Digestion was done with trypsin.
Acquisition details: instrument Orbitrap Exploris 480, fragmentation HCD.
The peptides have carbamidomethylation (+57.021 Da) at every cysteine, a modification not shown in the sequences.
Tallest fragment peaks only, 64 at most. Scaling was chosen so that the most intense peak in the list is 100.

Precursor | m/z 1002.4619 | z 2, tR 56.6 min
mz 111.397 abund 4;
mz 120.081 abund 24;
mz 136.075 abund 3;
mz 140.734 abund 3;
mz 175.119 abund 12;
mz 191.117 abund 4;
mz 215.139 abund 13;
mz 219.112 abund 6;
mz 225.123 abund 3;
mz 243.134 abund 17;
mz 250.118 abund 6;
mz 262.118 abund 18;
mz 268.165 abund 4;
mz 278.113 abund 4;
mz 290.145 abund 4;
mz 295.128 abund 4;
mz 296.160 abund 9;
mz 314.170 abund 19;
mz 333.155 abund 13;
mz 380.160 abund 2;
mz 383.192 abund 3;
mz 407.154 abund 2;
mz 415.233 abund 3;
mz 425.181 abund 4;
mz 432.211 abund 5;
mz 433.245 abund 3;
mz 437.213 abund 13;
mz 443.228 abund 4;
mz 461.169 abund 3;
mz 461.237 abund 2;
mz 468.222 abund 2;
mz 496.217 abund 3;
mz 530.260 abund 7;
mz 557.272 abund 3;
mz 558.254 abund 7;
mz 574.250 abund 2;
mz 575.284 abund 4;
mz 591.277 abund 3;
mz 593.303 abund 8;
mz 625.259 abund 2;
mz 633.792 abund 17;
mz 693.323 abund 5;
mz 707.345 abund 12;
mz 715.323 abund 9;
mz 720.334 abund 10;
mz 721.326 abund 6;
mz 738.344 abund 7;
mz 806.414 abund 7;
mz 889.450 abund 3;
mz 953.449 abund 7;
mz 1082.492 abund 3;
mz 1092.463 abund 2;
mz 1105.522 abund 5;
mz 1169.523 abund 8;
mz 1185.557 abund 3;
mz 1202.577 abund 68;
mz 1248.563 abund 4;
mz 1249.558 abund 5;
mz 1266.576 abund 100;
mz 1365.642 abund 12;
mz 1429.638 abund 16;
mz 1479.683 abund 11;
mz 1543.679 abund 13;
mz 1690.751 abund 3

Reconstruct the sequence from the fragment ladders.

In neutral form, the 2+ precursor at m/z 1002.4619 has a mass of 2002.909 Da.

y ions read from the C-terminal end; the starting point is water plus a proton (19.018):
y1 175.119: +156.101 = R
y2 290.145: +115.026 = D
y3 437.213: +147.068 = F
y(n) 593.303: +156.090 = tentatively R, or G + V, order unknown
y(n) 707.345: +114.042 = N
y(n) 806.414: +99.069 = V
y(n) 953.449: +147.035 = M(+15.99)
y(n) 1082.492: +129.043 = E
y(n) 1169.523: +87.031 = S
y(n) 1266.576: +97.053 = P
y(n) 1429.638: +163.062 = Y
y(n) 1543.679: +114.041 = N
y(n) 1690.751: +147.072 = F
Between the last y ion and the whole peptide (MH+): 313.17 = a gap, not read here

Here is the b series, read from the N-terminus and starting from a proton (1.007):
b2 243.134: +242.127 = tentatively E + L/I, or K + N, order unknown
b3 314.170: +71.036 = A
b4 461.237: +147.067 = F
b5 575.284: +114.047 = N
b6 738.344: +163.060 = Y

Result: <gap 242.127>AFNYPSEM(ox)VN<gap 156.090>FDR, incomplete where a mass is shown.

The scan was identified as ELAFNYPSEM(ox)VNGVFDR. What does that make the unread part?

EL accounts for the 242.127 gap (calc. 242.127).
GV accounts for the 156.090 gap (calc. 156.090).
The whole peptide comes to 2002.909 Da, against 2002.909 measured.

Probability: 0.99
Peak assignments: 175.119: y1+ | 290.145: y2+ | 437.213: y3+ | 593.303: y5+ | 707.345: y6+ | 806.414: y7+ | 953.449: y8+ | 1082.492: y9+ | 1169.523: y10+ | 1266.576: y11+ | 633.792: y11++ | 1429.638: y12+ | 715.323: y12++ | 1543.679: y13+ | 1690.751: y14+ | 243.134: b2+ | 314.170: b3+ | 461.237: b4+ | 575.284: b5+ | 738.344: b6+ | 889.450: y8-CH4SO+ | 468.222: y8-H2O++ | 1105.522: y10-CH4SO+ | 1202.577: y11-CH4SO+ | 1248.563: y11-H2O+ | 1249.558: y11-NH3+ | 1365.642: y12-CH4SO+ | 1479.683: y13-CH4SO+ | 225.123: b2-H2O+ | 296.160: b3-H2O+ | 443.228: b4-H2O+ | 557.272: b5-H2O+ | 558.254: b5-NH3+ | 720.334: b6-H2O+ | 215.139: a2+ | 433.245: a4+ | 191.117: AF-CO internal | 219.112: AF internal | 250.118: NY-CO internal | 262.118: FN internal | 278.113: NY internal | 333.155: AFN internal | 425.181: FNY internal | 461.169: PSEM(ox) internal | 496.217: AFNY internal | 120.081: imm(F) | 136.075: imm(Y)